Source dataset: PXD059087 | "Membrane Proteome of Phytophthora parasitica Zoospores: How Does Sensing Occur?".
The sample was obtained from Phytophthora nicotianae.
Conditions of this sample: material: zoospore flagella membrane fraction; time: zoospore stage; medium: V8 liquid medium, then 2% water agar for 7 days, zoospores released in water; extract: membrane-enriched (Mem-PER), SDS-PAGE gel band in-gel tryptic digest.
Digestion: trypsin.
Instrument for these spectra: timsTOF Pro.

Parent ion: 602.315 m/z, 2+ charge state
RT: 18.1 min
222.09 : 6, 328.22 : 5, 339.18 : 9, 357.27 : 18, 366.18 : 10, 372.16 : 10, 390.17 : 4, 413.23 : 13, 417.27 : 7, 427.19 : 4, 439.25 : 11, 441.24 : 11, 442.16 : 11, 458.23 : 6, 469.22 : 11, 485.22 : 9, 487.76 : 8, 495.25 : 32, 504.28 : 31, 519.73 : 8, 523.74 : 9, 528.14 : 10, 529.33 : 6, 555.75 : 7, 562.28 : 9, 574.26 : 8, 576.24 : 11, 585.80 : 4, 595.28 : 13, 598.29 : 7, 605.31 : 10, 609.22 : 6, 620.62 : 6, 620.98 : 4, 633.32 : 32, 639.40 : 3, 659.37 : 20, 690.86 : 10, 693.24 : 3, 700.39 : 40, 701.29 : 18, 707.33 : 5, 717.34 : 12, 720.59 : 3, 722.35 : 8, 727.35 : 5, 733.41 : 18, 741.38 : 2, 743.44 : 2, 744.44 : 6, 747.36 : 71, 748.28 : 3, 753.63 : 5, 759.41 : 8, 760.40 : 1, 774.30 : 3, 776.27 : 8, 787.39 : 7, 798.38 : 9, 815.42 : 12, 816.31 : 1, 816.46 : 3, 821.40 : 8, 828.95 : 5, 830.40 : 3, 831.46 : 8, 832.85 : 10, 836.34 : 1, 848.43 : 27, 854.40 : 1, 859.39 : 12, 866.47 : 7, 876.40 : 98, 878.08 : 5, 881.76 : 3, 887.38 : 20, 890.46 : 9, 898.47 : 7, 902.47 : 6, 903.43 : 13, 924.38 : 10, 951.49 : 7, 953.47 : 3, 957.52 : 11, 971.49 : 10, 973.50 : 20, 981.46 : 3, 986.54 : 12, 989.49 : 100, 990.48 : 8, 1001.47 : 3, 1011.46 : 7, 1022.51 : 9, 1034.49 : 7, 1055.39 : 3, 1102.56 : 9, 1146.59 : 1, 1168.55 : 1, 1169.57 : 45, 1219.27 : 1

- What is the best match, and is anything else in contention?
  TLIENESLER (99%)

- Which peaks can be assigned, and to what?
  504.28	y4
633.32	y5
747.36	y6
876.40	y7
989.49	y8
495.25	y8++
1102.56	y9
328.22	b3
787.39	b7
859.39	y7-NH3
971.49	y8-H2O
439.25	b4-H2O

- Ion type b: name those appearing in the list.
  b3 and b7.

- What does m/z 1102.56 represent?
  The ion y9 accounts for m/z 1102.56: the last 9 residues (LIENESLER), charge 1+.